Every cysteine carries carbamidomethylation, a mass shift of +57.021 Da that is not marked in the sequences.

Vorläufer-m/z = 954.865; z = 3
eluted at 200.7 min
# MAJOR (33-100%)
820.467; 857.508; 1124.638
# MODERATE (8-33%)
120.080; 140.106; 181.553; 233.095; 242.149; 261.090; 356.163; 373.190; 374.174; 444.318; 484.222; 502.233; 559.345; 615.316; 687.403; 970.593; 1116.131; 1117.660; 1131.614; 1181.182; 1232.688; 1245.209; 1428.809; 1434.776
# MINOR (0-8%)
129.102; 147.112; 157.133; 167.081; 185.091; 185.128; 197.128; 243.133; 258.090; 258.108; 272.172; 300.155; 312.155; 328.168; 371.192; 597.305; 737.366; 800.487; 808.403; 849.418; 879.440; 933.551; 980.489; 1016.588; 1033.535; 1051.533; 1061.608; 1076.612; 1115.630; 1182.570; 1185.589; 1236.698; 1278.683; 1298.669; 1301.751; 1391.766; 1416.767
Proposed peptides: {"EMIQLPGARPILDPVDFLGLQDK[Propionyl]IK": 0.90}
Modified residues: propionylation on K23; Chemical formula: C131H216N32O37S; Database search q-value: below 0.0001
Fragment matches:
y1 147.11
y3 444.32
y4 559.35
y5 687.40
y6 800.49
y7 857.51
y8 970.59
y9 1117.66
y10 1232.69
y12 1428.81
y20 2+ 1124.64
y21 2+ 1181.18
y22 2+ 1245.21
y23 2+ 1301.75
b2 261.09
b3 374.17
b4 502.23
b5 615.32
b13 1434.78
y1-H2O 129.10
y20-H2O 2+ 1115.63
y20-NH3 2+ 1116.13
y22-NH3 2+ 1236.70
b3-H2O 356.16
b4-H2O 484.22
b5-H2O 597.31
b13-H2O 1416.77
a2 233.10
PV internal 197.13
IQ internal 242.15
DK[Propionyl] internal 300.16
DPV internal 312.16
MIQ internal 373.19
immonium F 120.08

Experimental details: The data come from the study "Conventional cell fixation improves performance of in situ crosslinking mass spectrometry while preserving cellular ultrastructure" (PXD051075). Species listed for the study: Escherichia coli and Homo sapiens. Conditions of this sample: strain: A549; material: cells; treatment: no fixation; dose: 1 mM labeling reagent; time: 30 min labeling; medium: Ham's F-12K with 10% FBS. The sample was digested using trypsin. MS2 spectra: HCD, acquired on Orbitrap Eclipse.